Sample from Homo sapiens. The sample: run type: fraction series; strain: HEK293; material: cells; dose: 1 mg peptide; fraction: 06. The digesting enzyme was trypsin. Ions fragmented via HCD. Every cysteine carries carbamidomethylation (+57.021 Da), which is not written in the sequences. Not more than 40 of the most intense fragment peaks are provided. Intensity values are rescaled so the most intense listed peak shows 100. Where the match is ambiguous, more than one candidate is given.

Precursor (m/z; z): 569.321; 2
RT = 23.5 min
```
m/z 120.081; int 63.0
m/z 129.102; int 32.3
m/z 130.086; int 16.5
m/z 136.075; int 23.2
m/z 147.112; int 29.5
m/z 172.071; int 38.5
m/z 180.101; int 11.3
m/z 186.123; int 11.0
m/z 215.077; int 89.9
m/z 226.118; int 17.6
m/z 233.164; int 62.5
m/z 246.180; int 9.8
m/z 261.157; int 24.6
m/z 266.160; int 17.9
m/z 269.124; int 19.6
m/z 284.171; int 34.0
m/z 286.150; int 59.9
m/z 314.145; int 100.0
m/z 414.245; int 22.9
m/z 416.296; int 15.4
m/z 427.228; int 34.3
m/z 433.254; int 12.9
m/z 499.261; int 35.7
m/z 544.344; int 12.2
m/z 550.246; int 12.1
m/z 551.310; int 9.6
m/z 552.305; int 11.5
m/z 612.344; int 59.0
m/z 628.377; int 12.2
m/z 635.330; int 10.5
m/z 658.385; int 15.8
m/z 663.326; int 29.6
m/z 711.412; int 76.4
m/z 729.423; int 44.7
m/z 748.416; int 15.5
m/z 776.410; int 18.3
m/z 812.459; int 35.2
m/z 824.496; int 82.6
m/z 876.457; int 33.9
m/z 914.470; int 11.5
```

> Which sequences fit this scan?
1) (carb)-GNVLVLSQHK (99%)

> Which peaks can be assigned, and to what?
129.102 → y1-H2O
130.086 → y1-NH3
147.112 → y1
215.077 → b2
266.160 → y2-H2O
284.171 → y2
286.150 → a3
314.145 → b3
427.228 → b4
499.261 → y4
612.344 → y5
711.412 → y6
824.496 → y7

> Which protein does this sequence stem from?
Pumilio homolog 1 (PUM1, Q14671), residues 1067 to 1076.